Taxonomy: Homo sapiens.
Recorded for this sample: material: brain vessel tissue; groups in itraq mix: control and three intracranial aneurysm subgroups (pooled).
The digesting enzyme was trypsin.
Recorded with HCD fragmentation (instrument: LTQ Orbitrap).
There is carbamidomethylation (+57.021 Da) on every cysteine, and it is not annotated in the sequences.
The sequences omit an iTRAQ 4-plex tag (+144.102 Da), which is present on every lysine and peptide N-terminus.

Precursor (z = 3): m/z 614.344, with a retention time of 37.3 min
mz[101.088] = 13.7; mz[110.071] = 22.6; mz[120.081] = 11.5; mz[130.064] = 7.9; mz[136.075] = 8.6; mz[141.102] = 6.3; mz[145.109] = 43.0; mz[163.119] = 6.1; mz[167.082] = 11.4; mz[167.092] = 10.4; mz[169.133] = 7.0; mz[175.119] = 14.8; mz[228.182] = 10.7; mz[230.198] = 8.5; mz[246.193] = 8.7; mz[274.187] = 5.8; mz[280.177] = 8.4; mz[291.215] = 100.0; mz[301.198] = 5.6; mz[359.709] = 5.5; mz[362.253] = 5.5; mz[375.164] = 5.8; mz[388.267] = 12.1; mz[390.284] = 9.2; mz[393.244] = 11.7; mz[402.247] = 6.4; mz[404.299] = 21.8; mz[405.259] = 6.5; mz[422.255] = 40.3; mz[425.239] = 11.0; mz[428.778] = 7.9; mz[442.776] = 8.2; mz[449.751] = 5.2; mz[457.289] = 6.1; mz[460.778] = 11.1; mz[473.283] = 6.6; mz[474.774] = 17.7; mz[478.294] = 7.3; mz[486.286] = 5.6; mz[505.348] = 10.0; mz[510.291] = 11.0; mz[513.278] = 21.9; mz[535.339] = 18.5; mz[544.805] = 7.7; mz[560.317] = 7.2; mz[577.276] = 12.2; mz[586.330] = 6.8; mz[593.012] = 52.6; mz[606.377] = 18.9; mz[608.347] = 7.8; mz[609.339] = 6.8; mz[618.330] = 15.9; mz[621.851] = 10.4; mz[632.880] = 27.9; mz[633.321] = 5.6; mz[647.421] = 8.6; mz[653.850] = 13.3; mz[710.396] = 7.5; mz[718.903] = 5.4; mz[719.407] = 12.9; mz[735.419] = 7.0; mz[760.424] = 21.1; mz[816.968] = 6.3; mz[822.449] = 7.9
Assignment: IM(+15.99)GDKVASEALMK 99%
Modified residues: oxidation on M2
Theoretical neutral mass: 1840.0164 Da
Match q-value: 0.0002
Protein: Periostin (POSTN, Q15063)
Species: Homo sapiens
Neutral mass: 1840.010 Da
Order not shown by the fragments: I1-M2, G3-D4
Peaks accounted for: 291.215 = y1 +K, 422.255 = y2 +M, 535.339 = y3 +L, 606.377 = y4 +A, 735.419 = y5 +E, 822.449 = y6 +S, 632.880 = y9++ +KVA, 718.903 = y11++ +GD, 577.276 = b4, 425.239 = b5++ +K, 474.774 = b6++ +V, 510.291 = b7++ +A, 618.330 = b9++ +SE, 653.850 = b10++ +A, 710.396 = b11++ +L, 274.187 = y1-NH3, 513.278 = b4-CH4SO, 544.805 = b8-H2O++, 230.198 = a1, 593.012 = prec-CH4SO+++, 608.347 = prec-H2O+++, 145.109 = cleaved tag